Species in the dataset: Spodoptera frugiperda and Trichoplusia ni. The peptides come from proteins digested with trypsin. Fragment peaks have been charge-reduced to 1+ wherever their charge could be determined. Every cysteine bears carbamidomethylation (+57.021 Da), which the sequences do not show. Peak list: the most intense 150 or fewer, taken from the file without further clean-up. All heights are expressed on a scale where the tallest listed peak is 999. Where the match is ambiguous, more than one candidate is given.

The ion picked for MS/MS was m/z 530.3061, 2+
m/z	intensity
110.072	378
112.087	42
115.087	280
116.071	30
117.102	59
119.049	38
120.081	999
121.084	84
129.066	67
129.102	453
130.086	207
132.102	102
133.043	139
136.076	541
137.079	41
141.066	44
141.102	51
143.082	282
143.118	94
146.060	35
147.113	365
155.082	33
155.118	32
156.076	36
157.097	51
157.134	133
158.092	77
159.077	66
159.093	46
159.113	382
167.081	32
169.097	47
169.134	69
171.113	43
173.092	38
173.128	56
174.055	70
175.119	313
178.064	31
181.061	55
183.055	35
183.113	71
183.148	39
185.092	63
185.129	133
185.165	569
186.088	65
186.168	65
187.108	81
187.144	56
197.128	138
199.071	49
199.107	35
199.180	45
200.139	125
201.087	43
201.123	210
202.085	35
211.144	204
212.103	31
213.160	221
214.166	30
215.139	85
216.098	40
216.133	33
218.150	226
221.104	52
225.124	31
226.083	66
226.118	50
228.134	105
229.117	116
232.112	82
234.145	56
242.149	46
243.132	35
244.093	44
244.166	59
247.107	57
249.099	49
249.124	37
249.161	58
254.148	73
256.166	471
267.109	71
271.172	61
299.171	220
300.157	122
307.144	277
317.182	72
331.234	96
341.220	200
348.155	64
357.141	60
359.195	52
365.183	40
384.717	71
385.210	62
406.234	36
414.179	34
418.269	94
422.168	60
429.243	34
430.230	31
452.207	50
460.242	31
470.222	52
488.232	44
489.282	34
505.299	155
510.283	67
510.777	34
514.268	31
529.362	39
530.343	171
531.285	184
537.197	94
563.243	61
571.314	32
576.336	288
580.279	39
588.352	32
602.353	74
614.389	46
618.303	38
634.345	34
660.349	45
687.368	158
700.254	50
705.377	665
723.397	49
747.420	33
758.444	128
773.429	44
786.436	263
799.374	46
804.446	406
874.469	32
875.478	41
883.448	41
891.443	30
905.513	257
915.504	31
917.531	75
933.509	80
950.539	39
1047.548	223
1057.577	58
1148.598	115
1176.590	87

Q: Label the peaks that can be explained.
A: 147.113 = y1 +K, 218.150 = y2 +A, 331.234 = y3 +L, 418.269 = y4 +S, 505.299 = y5 +S, 576.336 = y6 +A, 705.377 = y7 +E, 804.446 = y8 +V, 917.531 = y9 +L, 143.082 = b2 +AA, 256.166 = b3 +L, 129.102 = y1-H2O, 130.086 = y1-NH3, 200.139 = y2-H2O, 201.123 = y2-NH3, 687.368 = y7-H2O, 786.436 = y8-H2O, 115.087 = a2, 300.157 = int(VEA), 359.195 = int(ASSL)

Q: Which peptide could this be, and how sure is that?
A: AALVEASSLAK - confident, 99%